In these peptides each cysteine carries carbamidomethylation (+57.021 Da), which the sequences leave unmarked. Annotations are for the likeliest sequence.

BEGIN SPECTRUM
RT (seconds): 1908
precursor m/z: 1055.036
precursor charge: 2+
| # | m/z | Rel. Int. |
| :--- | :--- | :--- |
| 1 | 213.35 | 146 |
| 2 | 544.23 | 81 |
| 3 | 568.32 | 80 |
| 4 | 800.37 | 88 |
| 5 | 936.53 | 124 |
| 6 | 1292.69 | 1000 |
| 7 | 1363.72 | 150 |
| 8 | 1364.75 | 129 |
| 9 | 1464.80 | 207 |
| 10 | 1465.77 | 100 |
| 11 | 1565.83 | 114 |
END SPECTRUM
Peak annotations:
ion	m/z
y5	568.32
y9	936.53
y13	1292.69
y14	1363.72
y15	1464.80
y16	1565.83
b6	544.23
Sequence: DTGQAATTAPSTAPVATPAPQR (confidence 0.90)
Mods: none; Calculated mass: 2108.0498 Da; Bonds covered: 6 of 21; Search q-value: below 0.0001; Source protein: Lipoprotein, hypothetical (BruAb1_1521, Q57BY5); Residues: 38-59; Residues whose order the peaks leave open: D1-A6, P10-A13, P14-T17, P18-R22

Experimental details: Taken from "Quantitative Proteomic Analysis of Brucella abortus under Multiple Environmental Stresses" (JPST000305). The sample analysed here came from Brucella abortus. Sample conditions: strain: 104-M; material: cells. The protease used was trypsin. The instrument in this experiment was Q Exactive.